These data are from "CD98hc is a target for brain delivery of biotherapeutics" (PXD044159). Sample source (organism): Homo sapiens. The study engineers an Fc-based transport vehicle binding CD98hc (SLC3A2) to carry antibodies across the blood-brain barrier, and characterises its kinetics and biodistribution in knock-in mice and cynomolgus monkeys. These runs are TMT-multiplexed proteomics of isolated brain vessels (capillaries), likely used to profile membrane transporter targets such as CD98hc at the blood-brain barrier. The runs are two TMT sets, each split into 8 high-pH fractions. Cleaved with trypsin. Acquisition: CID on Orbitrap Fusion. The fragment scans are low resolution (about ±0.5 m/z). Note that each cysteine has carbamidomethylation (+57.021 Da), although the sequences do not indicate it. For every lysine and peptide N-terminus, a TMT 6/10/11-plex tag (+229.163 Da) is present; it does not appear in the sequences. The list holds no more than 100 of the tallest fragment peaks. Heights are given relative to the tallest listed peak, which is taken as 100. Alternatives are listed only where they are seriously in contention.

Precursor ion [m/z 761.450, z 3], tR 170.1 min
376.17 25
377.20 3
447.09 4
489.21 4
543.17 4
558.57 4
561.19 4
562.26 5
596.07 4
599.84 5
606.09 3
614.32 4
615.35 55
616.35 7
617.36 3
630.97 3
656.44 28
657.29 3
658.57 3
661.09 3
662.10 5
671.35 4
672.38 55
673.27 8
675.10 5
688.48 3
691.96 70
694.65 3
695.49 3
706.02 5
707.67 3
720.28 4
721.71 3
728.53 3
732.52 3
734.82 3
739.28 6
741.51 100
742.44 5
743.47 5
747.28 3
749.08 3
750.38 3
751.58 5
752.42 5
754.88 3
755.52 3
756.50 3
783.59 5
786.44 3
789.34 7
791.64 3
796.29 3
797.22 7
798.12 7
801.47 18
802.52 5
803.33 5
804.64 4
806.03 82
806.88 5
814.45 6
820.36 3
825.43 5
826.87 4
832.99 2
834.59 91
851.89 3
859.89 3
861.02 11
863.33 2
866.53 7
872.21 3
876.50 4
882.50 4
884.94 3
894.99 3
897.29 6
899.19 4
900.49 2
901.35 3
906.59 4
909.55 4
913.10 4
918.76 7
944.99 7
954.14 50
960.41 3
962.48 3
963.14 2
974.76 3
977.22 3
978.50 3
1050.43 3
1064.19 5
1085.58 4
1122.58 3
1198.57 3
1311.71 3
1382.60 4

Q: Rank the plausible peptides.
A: TTEPGVTGLLLAVEGPAAK (confidence 99%)

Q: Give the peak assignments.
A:
376.17	y1
615.35	y4
672.38	y5
801.47	y6
900.49	y7
561.19	b3
814.45	b6
1085.58	b9
1198.57	b10
1311.71	b11
691.96	b12++
741.51	b13++
806.03	b14++
834.59	b15++
954.14	b18++
882.50	y7-H2O
377.20	y1 13C
616.35	y4 13C
673.27	y5 13C
802.52	y6 13C

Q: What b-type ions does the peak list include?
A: b3, b6, b9, b10, b11, b12, b13, b14, b15 and b18.

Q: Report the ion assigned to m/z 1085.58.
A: The peak at m/z 1085.58 belongs to b9, i.e. the first 9 residues (TTEPGVTGL), charge 1+.

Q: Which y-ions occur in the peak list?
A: y1, y4, y5, y6 and y7.

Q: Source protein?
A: Protein RRP5 homolog (PDCD11, Q14690), residues 982 to 1000.